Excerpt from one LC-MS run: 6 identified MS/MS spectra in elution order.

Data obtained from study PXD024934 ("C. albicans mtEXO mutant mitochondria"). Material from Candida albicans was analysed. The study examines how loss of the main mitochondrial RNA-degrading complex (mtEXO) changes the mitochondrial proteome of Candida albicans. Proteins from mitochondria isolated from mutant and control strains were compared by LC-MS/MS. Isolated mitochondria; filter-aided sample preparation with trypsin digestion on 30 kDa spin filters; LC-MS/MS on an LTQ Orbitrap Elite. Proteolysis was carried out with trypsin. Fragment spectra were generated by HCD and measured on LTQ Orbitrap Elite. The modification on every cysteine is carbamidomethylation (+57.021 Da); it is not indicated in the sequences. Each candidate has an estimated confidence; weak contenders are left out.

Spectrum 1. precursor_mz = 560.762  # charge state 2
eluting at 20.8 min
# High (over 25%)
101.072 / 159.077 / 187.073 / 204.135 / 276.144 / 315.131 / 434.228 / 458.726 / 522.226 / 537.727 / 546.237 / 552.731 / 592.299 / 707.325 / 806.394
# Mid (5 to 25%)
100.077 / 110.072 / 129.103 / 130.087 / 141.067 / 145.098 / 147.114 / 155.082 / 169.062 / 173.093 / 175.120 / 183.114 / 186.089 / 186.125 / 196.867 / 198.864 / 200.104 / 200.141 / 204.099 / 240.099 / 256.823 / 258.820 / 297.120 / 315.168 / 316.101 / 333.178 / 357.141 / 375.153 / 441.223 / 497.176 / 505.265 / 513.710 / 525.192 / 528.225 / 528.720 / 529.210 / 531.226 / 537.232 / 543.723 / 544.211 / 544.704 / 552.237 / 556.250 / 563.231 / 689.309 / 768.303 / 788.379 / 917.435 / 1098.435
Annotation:
- imm. Q, 101.072
- y1-H2O, 129.103
- y1-NH3, 130.087
- int. AT-CO, 145.098
- y1, 147.114
- int. AT-H2O, 155.082
- a2, 159.077
- b2-H2O, 169.062
- int. AT, 173.093
- y2-H2O, 186.125
- b2, 187.073
- int. AQ, 200.104
- y2, 204.135
- b3-H2O, 297.120
- b3, 315.131
- y3-H2O, 315.168
- y3, 333.178
- int. DSAT, 375.153
- y4, 434.228
- y9-H2O++, 458.726
- y5, 505.265
- y6, 592.299
- y7-H2O, 689.309
- y7, 707.325
- y8-H2O, 788.379
- y8, 806.394
- y9-NH3, 917.435
Proposed peptides:
1) DAQVDSATEGK - very high, 99%

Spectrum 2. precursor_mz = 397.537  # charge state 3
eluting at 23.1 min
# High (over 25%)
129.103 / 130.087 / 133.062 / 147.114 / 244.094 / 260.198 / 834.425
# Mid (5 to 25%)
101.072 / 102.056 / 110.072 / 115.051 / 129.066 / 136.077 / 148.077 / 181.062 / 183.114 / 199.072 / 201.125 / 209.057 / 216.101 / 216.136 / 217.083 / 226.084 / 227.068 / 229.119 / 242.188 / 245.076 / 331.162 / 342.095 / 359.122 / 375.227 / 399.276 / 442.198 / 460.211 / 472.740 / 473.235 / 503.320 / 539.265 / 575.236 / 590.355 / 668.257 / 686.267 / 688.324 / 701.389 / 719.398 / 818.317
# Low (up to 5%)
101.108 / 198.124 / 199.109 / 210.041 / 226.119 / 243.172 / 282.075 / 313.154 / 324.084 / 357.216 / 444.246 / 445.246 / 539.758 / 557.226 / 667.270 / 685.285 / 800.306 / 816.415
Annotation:
- imm. Q, 101.072
- imm. K, 101.108
- imm. E, 102.056
- y1-H2O, 129.103
- y1-NH3, 130.087
- y1, 147.114
- a2, 201.125
- b2, 229.119
- y2-H2O, 242.188
- y2-NH3, 243.172
- y2, 260.198
- int. SKD-H2O, 313.154
- int. SKD, 331.162
- y3-H2O, 357.216
- int. DQD, 359.122
- y3, 375.227
- int. SKDL, 444.246
- y8-H2O++, 472.740
- y8-NH3++, 473.235
- y4, 503.320
- y9++, 539.265
- y5, 590.355
- y6-H2O, 701.389
- y6, 719.398
- y7-H2O, 816.415
- y7, 834.425
Proposed peptides:
1) IDQDESKDLK - very high, 99%

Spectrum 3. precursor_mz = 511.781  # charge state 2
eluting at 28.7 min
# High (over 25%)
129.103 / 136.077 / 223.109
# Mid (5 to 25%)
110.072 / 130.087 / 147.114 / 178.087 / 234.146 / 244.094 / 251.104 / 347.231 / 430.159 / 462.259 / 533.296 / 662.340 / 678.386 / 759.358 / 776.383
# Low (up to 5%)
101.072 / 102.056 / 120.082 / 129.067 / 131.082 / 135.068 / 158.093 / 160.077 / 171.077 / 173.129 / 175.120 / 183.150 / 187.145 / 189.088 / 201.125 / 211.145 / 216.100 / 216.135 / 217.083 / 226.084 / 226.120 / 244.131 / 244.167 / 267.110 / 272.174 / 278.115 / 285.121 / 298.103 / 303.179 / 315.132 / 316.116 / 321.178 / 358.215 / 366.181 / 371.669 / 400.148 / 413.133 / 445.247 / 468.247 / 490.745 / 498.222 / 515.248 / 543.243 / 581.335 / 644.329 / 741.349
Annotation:
- imm. F, 120.082
- y1-H2O, 129.103
- y1-NH3, 130.087
- y1, 147.114
- a2, 189.088
- y2-H2O, 216.135
- b2, 217.083
- y2, 234.146
- y3, 321.178
- y4, 468.247
- y5, 581.335
- y6, 678.386
Proposed peptides:
1) TDKPLFSSK - high, 90%

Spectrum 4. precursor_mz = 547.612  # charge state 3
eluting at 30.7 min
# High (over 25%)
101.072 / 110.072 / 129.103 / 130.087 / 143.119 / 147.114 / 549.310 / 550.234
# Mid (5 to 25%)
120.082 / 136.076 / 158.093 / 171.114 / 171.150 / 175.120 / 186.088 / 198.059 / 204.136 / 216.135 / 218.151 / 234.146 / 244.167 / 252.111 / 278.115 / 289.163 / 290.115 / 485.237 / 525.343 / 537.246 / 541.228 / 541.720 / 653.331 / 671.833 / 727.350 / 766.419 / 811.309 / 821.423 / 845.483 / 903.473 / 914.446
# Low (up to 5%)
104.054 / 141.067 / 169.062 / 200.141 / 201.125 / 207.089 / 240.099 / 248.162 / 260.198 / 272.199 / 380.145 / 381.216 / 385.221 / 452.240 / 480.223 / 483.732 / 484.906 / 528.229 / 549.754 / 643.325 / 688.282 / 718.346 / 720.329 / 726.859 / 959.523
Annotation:
- imm. Q, 101.072
- imm. H, 110.072
- imm. F, 120.082
- y1-H2O, 129.103
- y1-NH3, 130.087
- a2, 143.119
- y1, 147.114
- int. QG-CO, 158.093
- b2, 171.114
- int. QG, 186.088
- y2-H2O, 216.135
- y2, 234.146
- y3, 381.216
- y8++, 452.240
- y12++, 643.325
- y6, 653.331
- y13++, 671.833
- y14-H2O++, 726.859
- y14-NH3++, 727.350
- y7, 766.419
- y8, 903.473
Proposed peptides:
1) GIQGGTSHHLGTNFSK - very high, 99%

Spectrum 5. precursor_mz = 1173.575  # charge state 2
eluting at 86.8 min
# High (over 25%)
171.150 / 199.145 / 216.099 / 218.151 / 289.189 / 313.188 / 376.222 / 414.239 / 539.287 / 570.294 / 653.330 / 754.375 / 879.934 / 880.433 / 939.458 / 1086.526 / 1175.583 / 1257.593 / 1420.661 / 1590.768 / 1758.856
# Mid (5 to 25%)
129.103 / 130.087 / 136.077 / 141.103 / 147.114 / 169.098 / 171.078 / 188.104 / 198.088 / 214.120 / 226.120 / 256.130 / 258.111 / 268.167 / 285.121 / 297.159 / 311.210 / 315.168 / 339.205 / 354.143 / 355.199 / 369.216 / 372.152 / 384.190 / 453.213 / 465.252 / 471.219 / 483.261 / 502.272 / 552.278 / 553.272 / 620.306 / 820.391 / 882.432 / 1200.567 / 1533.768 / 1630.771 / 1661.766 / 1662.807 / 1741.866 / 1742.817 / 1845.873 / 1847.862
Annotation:
- y1-H2O, 129.103
- y1-NH3, 130.087
- imm. Y, 136.077
- int. PA-CO, 141.103
- y1, 147.114
- int. PA, 169.098
- a2, 171.150
- int. NT-CO, 188.104
- int. NT-H2O, 198.088
- b2, 199.145
- int. VN, 214.120
- int. NT, 216.099
- y2, 218.151
- int. PAG, 226.120
- int. SPA, 256.130
- y3, 289.189
- int. VNT-H2O, 297.159
- b3, 313.188
- int. VNT, 315.168
- int. PAGL, 339.205
- y4, 376.222
- b4, 414.239
- b5-H2O, 483.261
- int. PAGLY, 502.272
- y5, 539.287
- b6-H2O, 570.294
- y6, 653.330
- y7, 754.375
- y17++, 879.934
- y17++ M+1, 880.433
- y8, 882.432
- y9, 939.458
- y10, 1086.526
- y11, 1200.567
- y12, 1257.593
- y13, 1420.661
- y15, 1590.768
- y17, 1758.856
- y18, 1845.873
Proposed peptides:
1) VVNTSSPAGLYGNFGQTNYSAAK - very high, 99%

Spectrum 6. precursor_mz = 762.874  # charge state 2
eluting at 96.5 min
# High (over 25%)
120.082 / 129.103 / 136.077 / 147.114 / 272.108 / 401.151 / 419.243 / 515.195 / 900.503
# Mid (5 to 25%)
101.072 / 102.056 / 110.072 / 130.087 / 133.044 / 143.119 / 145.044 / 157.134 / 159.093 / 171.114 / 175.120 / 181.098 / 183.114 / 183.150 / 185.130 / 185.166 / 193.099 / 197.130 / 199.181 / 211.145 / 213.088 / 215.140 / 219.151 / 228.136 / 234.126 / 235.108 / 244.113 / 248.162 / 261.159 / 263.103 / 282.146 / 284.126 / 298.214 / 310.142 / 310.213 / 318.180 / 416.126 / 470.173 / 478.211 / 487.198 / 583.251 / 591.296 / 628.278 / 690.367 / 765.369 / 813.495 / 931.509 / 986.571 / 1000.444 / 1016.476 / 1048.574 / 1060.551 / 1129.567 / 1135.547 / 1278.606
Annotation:
- imm. Q, 101.072
- a1, 102.056
- imm. F, 120.082
- imm. Y, 136.077
- y1, 175.120
- b2-H2O, 213.088
- b3-H2O, 284.126
- y3, 419.243
- y8, 931.509
- y9, 1060.551
Proposed peptides:
1) ETAYEGQVIDPFR - high, 90%